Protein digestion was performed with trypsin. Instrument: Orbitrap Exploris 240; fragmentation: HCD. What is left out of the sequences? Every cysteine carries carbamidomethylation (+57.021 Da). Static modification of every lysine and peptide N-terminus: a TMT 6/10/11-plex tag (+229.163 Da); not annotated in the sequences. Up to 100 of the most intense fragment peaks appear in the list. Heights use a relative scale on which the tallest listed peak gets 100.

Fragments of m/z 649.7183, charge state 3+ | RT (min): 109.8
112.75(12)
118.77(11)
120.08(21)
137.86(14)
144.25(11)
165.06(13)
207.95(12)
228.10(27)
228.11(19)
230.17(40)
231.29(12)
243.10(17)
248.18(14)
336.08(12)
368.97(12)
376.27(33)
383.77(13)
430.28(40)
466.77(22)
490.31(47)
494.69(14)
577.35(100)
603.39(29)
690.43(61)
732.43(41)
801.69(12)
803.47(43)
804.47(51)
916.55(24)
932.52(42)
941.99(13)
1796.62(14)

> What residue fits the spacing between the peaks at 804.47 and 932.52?
The separation is 128.05, consistent with glutamine (Q) at residue mass 128.06.

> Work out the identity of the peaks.
immonium F at 120.08, cleaved tag at 230.17, NQ internal at 243.10, y1 at 376.27, b2 at 430.28, y2 at 490.31, b3 at 577.35, y3 at 603.39, b4 at 690.43, y4 at 732.43, y5 at 803.47, b5 at 804.47, y6 at 916.55, b6 at 932.52

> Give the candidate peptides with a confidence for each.
SIFLNQVLAEINK (prob. 0.99)